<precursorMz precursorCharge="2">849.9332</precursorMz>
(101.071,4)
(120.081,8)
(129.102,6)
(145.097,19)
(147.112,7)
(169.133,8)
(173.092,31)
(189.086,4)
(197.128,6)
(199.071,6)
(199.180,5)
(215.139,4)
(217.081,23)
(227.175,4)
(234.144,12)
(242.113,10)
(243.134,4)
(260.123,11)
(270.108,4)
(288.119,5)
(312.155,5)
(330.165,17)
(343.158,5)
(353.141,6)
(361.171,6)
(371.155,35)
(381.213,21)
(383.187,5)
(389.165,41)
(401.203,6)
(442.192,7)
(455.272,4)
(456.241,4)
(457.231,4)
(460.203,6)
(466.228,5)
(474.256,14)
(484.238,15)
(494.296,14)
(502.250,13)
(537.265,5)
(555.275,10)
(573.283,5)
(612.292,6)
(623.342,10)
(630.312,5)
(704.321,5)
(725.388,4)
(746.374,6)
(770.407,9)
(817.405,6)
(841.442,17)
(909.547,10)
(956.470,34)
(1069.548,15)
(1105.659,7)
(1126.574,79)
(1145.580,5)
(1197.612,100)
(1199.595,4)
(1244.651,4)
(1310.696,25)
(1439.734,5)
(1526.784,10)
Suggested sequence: TASEIAGLDAFEIFSK
Estimated confidence: firm, 99%
Mods: none
Chemical formula: C77H119N17O26
Calculated monoisotopic mass: 1697.8512 Da
Bond coverage: 14 of 15
Interpreted peaks: 120.081 [immonium F] | 129.102 [y1-H2O] | 145.097 [a2] | 147.112 [y1] | 173.092 [b2] | 189.086 [int(SE-CO)] | 199.071 [int(SE-H2O)] | 215.139 [int(EI-CO)] | 217.081 [int(SE)] | 234.144 [y2] | 242.113 [b3-H2O] | 243.134 [int(EI)] | 260.123 [b3] | 270.108 [int(ASE-H2O)] | 288.119 [int(ASE)] | 312.155 [int(SEI-H2O)] | 330.165 [int(SEI)] | 361.171 [a4] | 371.155 [b4-H2O] | 381.213 [y3] | 389.165 [b4] | 401.203 [int(ASEI)] | 474.256 [a5] | 484.238 [b5-H2O] | 494.296 [y4] | 502.250 [b5] | 537.265 [int(FEIF)] | 555.275 [b6-H2O] | 573.283 [b6] | 612.292 [b7-H2O] | 623.342 [y5] | 630.312 [b7] | 770.407 [y6] | 841.442 [y7] | 956.470 [y8] | 1069.548 [y9] | 1126.574 [y10] | 1197.612 [y11] | 1310.696 [y12] | 1439.734 [y13]

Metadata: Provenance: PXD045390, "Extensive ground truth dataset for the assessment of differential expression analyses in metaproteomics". Protein digestion was performed with trypsin. These are HCD spectra acquired on Orbitrap Exploris 480.